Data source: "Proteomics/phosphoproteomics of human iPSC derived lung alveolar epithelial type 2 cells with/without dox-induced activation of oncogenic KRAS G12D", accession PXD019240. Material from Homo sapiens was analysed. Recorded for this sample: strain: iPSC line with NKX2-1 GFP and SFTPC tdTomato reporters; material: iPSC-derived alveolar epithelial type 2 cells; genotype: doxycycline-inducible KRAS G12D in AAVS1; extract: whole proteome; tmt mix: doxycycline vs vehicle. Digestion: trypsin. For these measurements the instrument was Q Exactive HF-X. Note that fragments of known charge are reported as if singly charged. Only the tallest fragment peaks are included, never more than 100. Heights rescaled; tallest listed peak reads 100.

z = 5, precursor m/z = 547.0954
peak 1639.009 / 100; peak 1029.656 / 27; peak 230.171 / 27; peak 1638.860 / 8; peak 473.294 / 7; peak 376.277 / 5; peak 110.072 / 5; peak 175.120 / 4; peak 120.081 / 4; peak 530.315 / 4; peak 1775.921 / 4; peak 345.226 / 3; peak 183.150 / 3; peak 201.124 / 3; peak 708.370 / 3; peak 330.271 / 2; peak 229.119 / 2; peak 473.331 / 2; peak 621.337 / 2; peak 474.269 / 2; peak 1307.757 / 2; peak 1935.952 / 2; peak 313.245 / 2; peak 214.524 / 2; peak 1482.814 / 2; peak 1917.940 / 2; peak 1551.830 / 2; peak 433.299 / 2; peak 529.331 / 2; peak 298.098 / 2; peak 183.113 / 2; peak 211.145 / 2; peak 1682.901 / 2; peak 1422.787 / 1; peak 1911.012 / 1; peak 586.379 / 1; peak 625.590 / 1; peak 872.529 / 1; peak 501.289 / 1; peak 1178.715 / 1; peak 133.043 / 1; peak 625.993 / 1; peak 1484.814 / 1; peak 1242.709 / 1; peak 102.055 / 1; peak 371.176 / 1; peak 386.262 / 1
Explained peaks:
175.120	y1
345.226	y3
474.269	y4
621.337	y5
708.370	y6
1178.715	y8
1307.757	y9
1422.787	y10
1551.830	y11
1638.860	y12
1775.921	y13
1935.952	y14
229.119	b2
586.379	b3
1911.012	b12
1917.940	y14-H2O
201.124	a2
371.176	int PLC[+57.0215]
102.055	imm. E
110.072	imm. H
120.081	imm. F
133.043	imm. C(cam)
230.171	tag ion
Possible identities:
1) IDK[+229.1629]PLC[+57.0215]HSEDEK[+229.1629]LSFEAVR - 99%
Precursor mass error: -0.4 ppm | Bond coverage: 15 of 18 | Species: Homo sapiens | Stretches of unproven order: I1-D2, P4-L5, A17-V18